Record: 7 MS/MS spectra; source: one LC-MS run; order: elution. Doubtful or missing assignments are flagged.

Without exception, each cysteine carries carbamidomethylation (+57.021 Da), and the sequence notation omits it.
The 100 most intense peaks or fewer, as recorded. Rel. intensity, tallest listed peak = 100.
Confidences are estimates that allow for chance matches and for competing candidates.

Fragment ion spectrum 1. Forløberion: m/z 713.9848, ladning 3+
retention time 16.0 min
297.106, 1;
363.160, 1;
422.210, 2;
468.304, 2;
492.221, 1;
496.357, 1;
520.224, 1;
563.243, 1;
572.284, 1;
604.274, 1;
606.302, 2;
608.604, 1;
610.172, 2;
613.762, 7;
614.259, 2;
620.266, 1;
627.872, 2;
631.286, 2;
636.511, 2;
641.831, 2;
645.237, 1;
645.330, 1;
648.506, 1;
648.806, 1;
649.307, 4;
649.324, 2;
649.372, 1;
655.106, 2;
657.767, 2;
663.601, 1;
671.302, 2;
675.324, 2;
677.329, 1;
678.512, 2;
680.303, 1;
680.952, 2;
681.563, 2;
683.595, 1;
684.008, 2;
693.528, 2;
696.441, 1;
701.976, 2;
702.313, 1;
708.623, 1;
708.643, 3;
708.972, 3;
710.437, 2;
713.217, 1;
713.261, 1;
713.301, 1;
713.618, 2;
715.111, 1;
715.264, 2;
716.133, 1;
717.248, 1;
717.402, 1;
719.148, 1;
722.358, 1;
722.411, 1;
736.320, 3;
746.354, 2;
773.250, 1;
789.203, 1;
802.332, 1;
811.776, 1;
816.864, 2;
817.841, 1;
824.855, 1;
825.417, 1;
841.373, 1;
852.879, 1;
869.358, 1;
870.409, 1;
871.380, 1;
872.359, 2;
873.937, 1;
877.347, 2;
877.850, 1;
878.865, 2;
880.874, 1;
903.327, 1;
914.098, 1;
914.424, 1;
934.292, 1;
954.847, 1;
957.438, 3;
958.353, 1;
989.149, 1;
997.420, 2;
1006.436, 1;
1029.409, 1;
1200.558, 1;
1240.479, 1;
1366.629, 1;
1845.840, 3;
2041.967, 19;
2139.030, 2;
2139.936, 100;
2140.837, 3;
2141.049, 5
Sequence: KS(ph)PVGKS(ph)PPSTGSTYGSSQK
Confidence in the match: 0.90
Other contenders: -
Share of listed intensity explained: 49%; Bonds covered: 9 of 19; Organism: Homo sapiens; Stretches of unproven order: S2-V4, G5-K6, P8-S10, G12-T14, G16-Q19
Ions assigned: 422.210 (b8-H3PO4 2+); 492.221 (b4); 563.243 (b10 2+); 613.762 (b11 2+); 614.259 (b11 2+ isotope); 648.806 (y13 2+); 677.329 (b6); 736.320 (b14 2+); 746.354 (b7-H3PO4); 817.841 (b15 2+); 824.855 (y16 2+); 825.417 (y17-H3PO4 2+); 873.937 (y18-H3PO4 2+); 880.874 (b17-H2O 2+); 957.438 (y19-H3PO4 2+); 997.420 (b19 2+); 1006.436 (y19 2+); 2139.936 (prec)

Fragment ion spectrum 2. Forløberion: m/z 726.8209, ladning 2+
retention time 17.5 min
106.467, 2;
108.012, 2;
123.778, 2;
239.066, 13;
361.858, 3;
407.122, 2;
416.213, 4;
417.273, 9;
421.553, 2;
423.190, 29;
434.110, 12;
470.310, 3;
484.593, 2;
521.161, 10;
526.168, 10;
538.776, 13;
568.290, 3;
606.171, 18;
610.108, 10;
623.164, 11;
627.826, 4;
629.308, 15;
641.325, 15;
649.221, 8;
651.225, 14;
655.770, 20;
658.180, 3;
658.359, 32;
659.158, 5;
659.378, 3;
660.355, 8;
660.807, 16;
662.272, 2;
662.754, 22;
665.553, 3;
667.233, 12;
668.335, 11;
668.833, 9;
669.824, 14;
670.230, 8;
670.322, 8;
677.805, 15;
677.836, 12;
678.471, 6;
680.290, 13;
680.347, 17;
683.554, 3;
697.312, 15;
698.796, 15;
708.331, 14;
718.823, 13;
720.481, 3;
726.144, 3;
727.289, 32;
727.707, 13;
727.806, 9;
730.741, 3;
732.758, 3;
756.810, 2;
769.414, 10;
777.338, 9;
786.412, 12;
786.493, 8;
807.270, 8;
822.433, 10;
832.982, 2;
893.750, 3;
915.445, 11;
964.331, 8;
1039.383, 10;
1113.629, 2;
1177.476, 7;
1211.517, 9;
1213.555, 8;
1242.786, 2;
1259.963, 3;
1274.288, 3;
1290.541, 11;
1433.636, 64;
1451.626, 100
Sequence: QLS(ph)EEQPSGNGVK
Confidence in the match: 0.90
Other contenders: -
Share of listed intensity explained: 15%; Bonds covered: 4 of 12; Organism: Homo sapiens; Stretches of unproven order: Q1-L2, S3-E4, P7-K13
Ions assigned: 521.161 (b4-NH3); 641.325 (y7-NH3); 649.221 (b5-H2O); 658.359 (y7); 667.233 (b5); 677.836 (prec-H3PO4 2+); 697.312 (b6-H3PO4); 786.412 (y8); 915.445 (y9); 1211.517 (y11)

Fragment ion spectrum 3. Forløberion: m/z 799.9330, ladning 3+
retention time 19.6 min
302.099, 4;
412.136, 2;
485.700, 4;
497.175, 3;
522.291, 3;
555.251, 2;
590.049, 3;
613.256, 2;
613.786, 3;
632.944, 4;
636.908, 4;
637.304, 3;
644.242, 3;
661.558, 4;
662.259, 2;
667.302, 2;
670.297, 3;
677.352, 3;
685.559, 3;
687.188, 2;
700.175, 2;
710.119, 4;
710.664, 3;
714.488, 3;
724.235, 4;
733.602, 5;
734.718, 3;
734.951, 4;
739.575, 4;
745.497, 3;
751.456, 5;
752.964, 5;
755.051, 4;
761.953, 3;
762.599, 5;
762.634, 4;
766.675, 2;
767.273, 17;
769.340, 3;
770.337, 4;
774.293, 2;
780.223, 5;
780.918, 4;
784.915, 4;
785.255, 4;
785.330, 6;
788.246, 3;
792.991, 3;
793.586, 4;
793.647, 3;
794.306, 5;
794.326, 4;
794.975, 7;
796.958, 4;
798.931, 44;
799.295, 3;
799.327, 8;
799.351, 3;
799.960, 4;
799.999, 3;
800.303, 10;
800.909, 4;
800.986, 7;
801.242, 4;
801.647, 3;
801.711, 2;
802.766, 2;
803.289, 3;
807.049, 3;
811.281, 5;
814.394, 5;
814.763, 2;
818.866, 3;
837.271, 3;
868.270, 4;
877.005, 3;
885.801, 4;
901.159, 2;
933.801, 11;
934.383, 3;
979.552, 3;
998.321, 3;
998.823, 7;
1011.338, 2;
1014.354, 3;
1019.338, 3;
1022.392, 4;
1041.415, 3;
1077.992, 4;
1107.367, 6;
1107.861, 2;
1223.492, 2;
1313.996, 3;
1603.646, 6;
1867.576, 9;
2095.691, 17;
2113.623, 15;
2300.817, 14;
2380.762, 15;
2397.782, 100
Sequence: GEDTEMQNDSFHS(ph)DS(ph)HMDR
Confidence in the match: 0.50
Other contenders: GEDTEMQNDS(ph)FHSDS(ph)HMDR, 0.25; GEDTEMQNDS(ph)FHS(ph)DSHMDR, 0.15
Organism: Homo sapiens
Ions assigned for the leading candidate: 302.099 (b3); 767.273 (prec-H3PO4 3+); 780.918 (y18 3+); 837.271 (b14 2+); 868.270 (y13 2+); 933.801 (y14 2+); 998.321 (y15 2+); 2397.782 (prec)

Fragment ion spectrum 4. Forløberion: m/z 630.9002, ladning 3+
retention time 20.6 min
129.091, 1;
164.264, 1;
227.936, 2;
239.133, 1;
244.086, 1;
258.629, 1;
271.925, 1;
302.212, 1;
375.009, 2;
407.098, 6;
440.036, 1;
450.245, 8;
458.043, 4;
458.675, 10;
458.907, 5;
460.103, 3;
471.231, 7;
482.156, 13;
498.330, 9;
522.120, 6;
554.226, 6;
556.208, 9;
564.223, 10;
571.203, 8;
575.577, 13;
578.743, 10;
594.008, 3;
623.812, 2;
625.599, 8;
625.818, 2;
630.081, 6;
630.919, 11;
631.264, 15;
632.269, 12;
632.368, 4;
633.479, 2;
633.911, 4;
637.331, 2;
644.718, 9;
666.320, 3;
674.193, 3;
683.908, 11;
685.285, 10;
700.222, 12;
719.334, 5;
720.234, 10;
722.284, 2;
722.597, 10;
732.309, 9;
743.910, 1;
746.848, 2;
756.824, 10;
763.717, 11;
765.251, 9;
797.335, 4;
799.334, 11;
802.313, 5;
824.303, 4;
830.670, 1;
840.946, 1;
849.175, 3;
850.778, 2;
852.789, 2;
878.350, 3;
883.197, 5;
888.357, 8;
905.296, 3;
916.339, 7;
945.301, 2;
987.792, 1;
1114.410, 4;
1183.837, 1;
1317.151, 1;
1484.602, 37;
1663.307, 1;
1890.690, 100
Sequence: Y(ph)YDSRPGGY(ph)GYGYGR
Confidence in the match: 0.30
Other contenders: YY(ph)DSRPGGYGY(ph)GYGR, 0.20; YY(ph)DSRPGGY(ph)GYGYGR, 0.20; Y(ph)YDSRPGGYGY(ph)GYGR, 0.20
Organism: Homo sapiens
Ions assigned for the leading candidate: 407.098 (b2); 522.120 (b3); 685.285 (y12 2+); 720.234 (b11 2+); 765.251 (b5); 1484.602 (y13); 1890.690 (prec)

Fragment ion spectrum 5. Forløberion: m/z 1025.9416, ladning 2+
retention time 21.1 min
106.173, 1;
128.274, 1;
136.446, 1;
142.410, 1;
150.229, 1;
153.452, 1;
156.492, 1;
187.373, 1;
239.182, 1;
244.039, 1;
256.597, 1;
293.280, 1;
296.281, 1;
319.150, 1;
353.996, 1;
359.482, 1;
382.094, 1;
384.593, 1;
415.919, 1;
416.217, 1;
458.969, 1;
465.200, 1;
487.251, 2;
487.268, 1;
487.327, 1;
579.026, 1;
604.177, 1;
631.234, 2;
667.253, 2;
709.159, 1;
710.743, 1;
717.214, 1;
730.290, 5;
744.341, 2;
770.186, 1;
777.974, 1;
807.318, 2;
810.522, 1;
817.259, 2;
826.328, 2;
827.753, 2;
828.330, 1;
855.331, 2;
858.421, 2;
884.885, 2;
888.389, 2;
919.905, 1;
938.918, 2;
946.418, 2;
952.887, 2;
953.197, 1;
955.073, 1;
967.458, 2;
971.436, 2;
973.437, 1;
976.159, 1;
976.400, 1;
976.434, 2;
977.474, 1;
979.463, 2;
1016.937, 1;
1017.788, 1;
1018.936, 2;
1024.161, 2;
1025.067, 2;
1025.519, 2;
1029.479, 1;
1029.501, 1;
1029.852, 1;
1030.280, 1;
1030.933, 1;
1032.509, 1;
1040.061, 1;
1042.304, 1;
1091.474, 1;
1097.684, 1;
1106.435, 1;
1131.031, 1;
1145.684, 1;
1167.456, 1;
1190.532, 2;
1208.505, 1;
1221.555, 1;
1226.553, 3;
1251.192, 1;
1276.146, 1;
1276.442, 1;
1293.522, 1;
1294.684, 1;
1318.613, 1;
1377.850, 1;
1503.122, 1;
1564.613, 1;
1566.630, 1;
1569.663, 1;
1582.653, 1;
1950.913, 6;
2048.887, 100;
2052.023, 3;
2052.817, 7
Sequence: SGSSSSSSGTPASQLY(ph)PQSR
Confidence in the match: 0.85
Other contenders: SGSSSSSSGTPASQLYPQS(ph)R, 0.05
Share of listed intensity explained: 9%; Bonds covered: 6 of 19; Organism: Homo sapiens; Stretches of unproven order: S1-S8, G9-T10, P11-S13, P17-R20
Ions assigned for the leading candidate: 487.268 (y4); 667.253 (b8); 730.290 (y5); 807.318 (b10-H2O); 971.436 (y7); 1016.937 (prec-H2O 2+); 1208.505 (b14); 1226.553 (y10); 1564.613 (b16)

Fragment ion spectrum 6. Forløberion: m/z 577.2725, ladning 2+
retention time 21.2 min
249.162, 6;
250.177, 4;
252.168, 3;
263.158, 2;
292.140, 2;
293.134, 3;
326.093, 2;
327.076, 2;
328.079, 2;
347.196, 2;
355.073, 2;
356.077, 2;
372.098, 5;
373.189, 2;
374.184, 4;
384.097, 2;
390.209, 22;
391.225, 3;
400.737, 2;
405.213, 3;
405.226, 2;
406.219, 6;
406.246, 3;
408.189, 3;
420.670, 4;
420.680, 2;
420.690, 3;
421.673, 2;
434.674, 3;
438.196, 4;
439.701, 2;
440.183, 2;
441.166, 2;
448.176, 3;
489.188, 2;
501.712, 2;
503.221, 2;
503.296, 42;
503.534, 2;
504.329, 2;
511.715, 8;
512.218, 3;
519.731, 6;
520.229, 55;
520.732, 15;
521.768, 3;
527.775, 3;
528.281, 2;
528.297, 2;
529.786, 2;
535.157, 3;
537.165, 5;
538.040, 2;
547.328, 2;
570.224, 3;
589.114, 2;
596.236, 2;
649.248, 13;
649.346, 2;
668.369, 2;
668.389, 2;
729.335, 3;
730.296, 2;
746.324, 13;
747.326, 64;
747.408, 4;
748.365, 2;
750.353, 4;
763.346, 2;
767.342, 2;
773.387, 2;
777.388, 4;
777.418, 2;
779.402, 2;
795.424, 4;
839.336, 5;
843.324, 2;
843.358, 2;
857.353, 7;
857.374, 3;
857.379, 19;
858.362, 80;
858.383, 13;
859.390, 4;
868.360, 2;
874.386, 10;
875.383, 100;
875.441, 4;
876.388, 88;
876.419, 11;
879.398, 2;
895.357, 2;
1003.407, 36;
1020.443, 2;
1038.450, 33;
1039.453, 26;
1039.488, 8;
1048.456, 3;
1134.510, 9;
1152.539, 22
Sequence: NKFLEY(ph)FI
Confidence in the match: 0.90
Other contenders: -
Share of listed intensity explained: 33%; Bonds covered: 5 of 7; Organism: Homo sapiens; Stretches of unproven order: K2-F3, E5-Y6
Ions assigned: 373.189 (b3-NH3); 390.209 (b3); 438.196 (b6 2+); 503.296 (b4); 511.715 (b7 2+); 512.218 (b7 2+ isotope); 746.324 (y5-H2O); 857.353 (b6-H2O); 875.383 (b6); 876.388 (b6 isotope); 1039.488 (y7)

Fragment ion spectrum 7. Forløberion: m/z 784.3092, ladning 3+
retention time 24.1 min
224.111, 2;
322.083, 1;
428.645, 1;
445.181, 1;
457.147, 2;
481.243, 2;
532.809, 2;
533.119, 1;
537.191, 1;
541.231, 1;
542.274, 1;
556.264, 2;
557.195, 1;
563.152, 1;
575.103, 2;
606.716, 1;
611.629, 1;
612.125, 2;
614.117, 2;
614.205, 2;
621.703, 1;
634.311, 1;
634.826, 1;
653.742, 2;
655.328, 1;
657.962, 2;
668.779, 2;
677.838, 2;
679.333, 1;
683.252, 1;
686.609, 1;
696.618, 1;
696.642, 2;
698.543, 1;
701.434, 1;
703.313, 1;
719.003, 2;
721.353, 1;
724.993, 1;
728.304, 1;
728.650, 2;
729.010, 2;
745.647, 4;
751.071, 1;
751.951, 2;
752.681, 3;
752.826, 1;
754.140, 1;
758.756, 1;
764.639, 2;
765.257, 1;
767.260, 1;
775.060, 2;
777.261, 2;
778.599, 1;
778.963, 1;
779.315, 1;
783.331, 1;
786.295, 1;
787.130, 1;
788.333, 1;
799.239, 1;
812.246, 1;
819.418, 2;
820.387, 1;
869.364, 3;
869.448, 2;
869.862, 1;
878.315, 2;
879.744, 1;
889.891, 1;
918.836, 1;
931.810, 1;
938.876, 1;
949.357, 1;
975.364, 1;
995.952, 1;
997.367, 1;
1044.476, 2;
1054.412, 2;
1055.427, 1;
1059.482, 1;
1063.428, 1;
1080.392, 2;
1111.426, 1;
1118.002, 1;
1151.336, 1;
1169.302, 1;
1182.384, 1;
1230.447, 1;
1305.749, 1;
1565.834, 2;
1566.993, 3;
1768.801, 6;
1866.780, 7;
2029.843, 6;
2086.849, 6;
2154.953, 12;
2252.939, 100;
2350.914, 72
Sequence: S(ph)PGYES(ph)ESSRYESQNTELK
Confidence in the match: 0.60
Other contenders: S(ph)PGYESES(ph)SRYESQNTELK, 0.20
Ions assigned for the leading candidate: 322.083 (b3); 556.264 (y9 2+); 634.311 (y10 2+); 677.838 (y11 2+); 721.353 (y12 2+); 812.246 (b7-H3PO4); 819.418 (y7); 820.387 (y14-H3PO4 2+); 869.364 (y14 2+); 869.862 (y14 2+ isotope); 997.367 (b17-H3PO4 2+); 1768.801 (y15-H3PO4); 1866.780 (y15); 2029.843 (y16); 2086.849 (y17); 2350.914 (prec)

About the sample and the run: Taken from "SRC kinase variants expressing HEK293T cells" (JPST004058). The sample is from Homo sapiens. Experimental condition: strain: HEK293T; material: cell lysate; extract: TiO2 phosphopeptide enrichment. The proteins were cleaved with trypsin.